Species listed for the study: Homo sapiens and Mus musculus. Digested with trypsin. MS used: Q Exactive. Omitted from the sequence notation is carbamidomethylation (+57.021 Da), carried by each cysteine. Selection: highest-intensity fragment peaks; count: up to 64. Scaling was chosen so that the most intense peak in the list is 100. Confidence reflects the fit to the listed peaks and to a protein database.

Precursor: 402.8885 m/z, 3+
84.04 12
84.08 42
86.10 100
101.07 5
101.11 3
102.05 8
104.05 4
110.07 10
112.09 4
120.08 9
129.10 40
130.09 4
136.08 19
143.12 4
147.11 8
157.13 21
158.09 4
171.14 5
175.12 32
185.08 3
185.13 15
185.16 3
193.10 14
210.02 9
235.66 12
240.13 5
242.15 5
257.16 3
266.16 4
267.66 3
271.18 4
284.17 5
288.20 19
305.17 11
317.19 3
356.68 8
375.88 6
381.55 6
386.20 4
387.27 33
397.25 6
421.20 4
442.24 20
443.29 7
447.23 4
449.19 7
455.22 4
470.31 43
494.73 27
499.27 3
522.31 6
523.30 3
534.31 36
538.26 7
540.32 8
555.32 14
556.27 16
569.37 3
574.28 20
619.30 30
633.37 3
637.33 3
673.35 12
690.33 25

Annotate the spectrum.
175.12: y1
288.20: y2
387.27: y3
534.31: y4
267.66: y4 2+
633.37: y5
317.19: y5 2+
257.16: b2
386.20: b3
574.28: b5
673.35: b6
158.09: y1-NH3
271.18: y2-NH3
470.31: y4-CH4SO
235.66: y4-CH4SO 2+
569.37: y5-CH4SO
240.13: b2-NH3
120.08: b2-H2O 2+
455.22: b4-H2O
556.27: b5-H2O
101.11: a1
381.55: precursor-CH4SO 3+
447.23: internal TVM[+15.9949]V
84.04: imm E-H2O
84.08: imm K-NH3
86.10: imm L/I
101.07: imm Q
102.05: imm E
104.05: imm M
112.09: imm R-NH3

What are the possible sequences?
KQESTVM[+15.9949]VLR 99%
Likely interfering peptide: IAGLCNR [z=2] - b2 185.13, b3 242.15, y3 449.19, y5 619.30, y6 690.33